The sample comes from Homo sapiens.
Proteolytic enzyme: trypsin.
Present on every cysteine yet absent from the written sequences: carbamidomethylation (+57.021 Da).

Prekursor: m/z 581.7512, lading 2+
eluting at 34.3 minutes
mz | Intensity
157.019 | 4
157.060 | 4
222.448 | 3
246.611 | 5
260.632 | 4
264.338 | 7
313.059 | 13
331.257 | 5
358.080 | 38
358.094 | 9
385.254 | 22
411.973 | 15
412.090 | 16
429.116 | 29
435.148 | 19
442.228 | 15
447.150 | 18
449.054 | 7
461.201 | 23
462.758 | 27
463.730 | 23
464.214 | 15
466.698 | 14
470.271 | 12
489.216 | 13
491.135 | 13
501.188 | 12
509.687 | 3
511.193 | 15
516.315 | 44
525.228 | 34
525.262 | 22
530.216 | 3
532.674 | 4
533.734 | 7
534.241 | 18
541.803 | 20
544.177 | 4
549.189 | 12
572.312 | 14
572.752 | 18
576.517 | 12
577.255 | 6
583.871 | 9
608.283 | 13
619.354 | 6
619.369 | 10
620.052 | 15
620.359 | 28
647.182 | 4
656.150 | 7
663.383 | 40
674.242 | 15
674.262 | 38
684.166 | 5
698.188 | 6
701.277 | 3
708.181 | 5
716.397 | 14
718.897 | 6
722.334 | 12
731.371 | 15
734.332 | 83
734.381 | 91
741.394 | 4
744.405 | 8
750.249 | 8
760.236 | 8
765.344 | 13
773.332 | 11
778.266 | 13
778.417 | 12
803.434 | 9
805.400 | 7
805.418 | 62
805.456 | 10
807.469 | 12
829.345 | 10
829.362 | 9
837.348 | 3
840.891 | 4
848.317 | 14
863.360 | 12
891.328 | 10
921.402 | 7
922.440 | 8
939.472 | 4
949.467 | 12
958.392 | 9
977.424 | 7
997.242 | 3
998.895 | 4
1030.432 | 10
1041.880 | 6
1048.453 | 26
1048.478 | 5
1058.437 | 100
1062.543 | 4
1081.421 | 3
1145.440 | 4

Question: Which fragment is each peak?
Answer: 385.254 y3 +LPR | 619.354 y5 +SF | 734.381 y6 +D | 805.418 y7 +A | 1048.453 y8 +Y[+79.9663] | 358.080 b2 +NY[+79.9663] | 429.116 b3 +A | 891.328 b7 | 1030.432 y8-H2O | 412.090 b3-NH3 | 760.236 b6-H2O

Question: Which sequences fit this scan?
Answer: NY[+79.9663]ADSFLPR (0.99)

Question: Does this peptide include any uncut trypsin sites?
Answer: None present.

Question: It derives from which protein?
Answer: Selenocysteine-specific elongation factor (EEFSEC, P57772), residues 458 to 466.